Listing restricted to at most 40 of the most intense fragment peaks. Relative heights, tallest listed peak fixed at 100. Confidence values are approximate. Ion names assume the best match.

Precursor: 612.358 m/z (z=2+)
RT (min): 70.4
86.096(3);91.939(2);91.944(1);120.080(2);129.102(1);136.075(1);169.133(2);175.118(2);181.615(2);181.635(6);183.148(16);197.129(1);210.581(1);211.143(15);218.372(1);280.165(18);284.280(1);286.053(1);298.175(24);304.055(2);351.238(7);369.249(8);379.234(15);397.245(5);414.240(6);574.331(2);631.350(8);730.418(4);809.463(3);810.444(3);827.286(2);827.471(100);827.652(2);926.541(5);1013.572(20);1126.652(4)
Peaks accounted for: y1 +R at 175.118, y6 at 574.331, y7 +G at 631.350, y8 +V at 730.418, y9 +P at 827.471, y9(2+) at 414.240, y10 +V at 926.541, y11 +S at 1013.572, y12 +L at 1126.652, b2 +PL at 211.143, b3 +S at 298.175, b4 +V at 397.245, y9-18 at 809.463, y9-17 at 810.444, b3-18 at 280.165, b4-18 at 379.234, a2 at 183.148, a4 at 369.249, internal-VP-28 at 169.133, internal-VP at 197.129, immonium L/I at 86.096
Top candidate: PLSVPVGGATLGR
Estimated confidence: very high
Modifications: none | Theoretical neutral mass: 1222.7034 Da | Explained intensity: 89% | Cleavages seen: 8 of 12 | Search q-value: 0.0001 | Peptide ends: one end was not made by the enzyme

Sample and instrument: Organism: Arabidopsis thaliana. Proteolysis: trypsin. Instrument used: Orbitrap Fusion. Fragmentation used: HCD.